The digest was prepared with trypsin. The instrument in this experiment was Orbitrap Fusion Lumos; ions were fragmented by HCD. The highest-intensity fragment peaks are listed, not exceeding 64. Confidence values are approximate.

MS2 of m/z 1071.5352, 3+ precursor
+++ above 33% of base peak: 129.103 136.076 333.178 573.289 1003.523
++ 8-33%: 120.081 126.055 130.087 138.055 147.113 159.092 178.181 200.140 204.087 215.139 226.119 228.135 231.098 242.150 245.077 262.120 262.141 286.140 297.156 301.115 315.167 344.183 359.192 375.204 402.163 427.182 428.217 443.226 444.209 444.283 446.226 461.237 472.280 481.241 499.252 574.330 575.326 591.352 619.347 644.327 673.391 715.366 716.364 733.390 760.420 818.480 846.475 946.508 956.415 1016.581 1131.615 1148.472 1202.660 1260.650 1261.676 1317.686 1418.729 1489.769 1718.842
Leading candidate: KTEIFNIGLDEYANDATDAKGWSVLQADK
Match confidence: 99%
Not ruled out: n/a
Molecular formula: C142H218N36O49
Explained intensity: 70%
Cleavages seen: 21 of 28
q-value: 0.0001
Peaks accounted for: 147.113 [y_1], 262.141 [y_2], 333.178 [y_3], 461.237 [y_4], 673.391 [y_6], 760.420 [y_7], 946.508 [y_8], 1003.523 [y_9], 1202.660 [y_11], 1317.686 [y_12], 1418.729 [y_13], 1489.769 [y_14], 1718.842 [y_16], 359.192 [b_3], 472.280 [b_4], 619.347 [b_5], 733.390 [b_6], 846.475 [b_7], 1016.581 [b_9], 1131.615 [b_10], 1260.650 [b_11], 129.103 [y_1-H2O], 130.087 [y_1-NH3], 315.167 [y_3-H2O], 443.226 [y_4-H2O], 444.209 [y_4-NH3], 716.364 [b_6-NH3], 444.283 [a_4], 591.352 [a_5], 818.480 [a_7], 200.140 [int(AK)], 228.135 [int(NI)], 231.098 [int(TE)], 242.150 [int(LQ)], 245.077 [int(DE)], 262.120 [int(FN)], 286.140 [int(GLD)], 301.115 [int(AND)], 344.183 [int(TEI)], 375.204 [int(IFN)], 402.163 [int(NDAT)], 428.217 [int(LQAD)], 120.081 [immonium F], 136.076 [immonium Y], 159.092 [immonium W]